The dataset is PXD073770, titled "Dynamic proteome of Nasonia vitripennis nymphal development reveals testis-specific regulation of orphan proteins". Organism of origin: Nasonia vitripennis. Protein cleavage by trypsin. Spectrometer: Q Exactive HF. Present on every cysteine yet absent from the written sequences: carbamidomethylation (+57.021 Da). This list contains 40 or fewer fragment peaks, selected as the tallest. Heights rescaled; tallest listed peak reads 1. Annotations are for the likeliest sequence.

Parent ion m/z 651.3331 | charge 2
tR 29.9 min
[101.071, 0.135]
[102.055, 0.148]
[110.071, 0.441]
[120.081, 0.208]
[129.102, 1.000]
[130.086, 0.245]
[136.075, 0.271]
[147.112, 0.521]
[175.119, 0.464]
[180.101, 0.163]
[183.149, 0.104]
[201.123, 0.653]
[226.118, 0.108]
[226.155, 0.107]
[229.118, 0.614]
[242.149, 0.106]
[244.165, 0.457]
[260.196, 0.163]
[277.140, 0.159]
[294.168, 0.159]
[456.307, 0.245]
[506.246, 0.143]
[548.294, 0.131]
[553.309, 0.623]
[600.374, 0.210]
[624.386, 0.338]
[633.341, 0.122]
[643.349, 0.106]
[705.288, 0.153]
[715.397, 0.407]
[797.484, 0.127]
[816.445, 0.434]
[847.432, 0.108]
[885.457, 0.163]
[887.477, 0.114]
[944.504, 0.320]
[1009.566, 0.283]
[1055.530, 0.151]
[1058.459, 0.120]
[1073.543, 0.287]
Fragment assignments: 102.06 imm E; 129.10 y1-H2O+; 130.09 y1-NH3+; 147.11 y1+; 201.12 a2+; 229.12 b2+; 260.20 y2+; 600.37 y6+; 715.40 y7+; 816.45 y8+; 887.48 y9+; 944.50 y10+; 1055.53 y11-H2O+; 1073.54 y11+
Match: VEEGATN(deam)GSPVIK (0.99)
Calculated monoisotopic mass: 1300.6511 Da | Mass error: +0.4 ppm | Explained intensity: 49% | Bonds covered: 8 of 12 | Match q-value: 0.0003 | Measured neutral mass: 1300.652 Da | Residues the ladder does not order: V1-E2, G8-V11